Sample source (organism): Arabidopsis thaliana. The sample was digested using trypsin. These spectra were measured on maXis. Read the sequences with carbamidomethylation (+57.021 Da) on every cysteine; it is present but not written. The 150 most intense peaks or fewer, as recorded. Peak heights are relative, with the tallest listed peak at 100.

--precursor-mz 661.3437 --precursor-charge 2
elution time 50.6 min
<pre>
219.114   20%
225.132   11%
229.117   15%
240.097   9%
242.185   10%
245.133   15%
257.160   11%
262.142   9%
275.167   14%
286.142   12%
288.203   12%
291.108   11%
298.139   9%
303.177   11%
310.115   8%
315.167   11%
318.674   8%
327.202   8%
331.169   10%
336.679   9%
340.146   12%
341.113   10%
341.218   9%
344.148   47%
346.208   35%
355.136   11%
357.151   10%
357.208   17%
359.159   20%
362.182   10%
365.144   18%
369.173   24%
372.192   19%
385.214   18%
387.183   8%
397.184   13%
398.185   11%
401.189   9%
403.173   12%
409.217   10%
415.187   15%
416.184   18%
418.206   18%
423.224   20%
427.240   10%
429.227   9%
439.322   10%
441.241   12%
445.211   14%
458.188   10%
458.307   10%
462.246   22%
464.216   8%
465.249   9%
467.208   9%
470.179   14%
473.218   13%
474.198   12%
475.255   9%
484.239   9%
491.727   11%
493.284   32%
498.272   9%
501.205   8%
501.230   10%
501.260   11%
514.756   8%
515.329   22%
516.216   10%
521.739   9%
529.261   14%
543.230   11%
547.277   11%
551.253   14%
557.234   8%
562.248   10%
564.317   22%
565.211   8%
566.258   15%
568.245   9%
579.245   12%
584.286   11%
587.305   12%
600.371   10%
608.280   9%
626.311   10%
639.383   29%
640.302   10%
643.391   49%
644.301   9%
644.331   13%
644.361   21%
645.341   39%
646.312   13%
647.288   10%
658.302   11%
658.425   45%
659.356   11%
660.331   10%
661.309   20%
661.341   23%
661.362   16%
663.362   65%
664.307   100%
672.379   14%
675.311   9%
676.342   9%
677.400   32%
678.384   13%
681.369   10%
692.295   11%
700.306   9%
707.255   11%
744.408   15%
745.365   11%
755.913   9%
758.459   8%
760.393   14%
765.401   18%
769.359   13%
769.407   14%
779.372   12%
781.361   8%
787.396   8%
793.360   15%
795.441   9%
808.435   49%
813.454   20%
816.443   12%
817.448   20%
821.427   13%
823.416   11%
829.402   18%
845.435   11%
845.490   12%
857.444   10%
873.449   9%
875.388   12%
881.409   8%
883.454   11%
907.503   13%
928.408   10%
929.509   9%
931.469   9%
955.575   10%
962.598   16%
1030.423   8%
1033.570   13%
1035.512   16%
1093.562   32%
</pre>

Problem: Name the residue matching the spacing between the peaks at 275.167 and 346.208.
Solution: The residue mass of alanine (A) is 71.037, which matches the gap of 71.041.

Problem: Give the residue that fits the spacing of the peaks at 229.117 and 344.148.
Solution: The separation is 115.031, consistent with aspartate (D) at residue mass 115.027.

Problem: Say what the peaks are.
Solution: 275.17 y2; 346.21 y3; 493.28 y4; 564.32 y5; 677.40 y6; 808.44 y7; 907.50 y8; 1093.56 y10; 229.12 b2; 344.15 b3; 415.19 b4; 829.40 b8; 257.16 y2-H2O; 547.28 y5-NH3; 661.34 parent^2+

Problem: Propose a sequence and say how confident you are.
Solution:
- VEDAVMLAFAQK (confidence 99%)

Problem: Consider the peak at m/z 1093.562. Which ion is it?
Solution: mz=1093.562; ion=y10; description=the last 10 residues (DAVMLAFAQK), charge 1+

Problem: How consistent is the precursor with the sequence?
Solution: Compared with the calculated m/z (661.3447), the error amounts to -1.5 ppm.

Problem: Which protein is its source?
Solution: Coiled-coil protein (MQM1.3, A0A1P8BB69), residues 412 to 423 (shared; other genes: 4).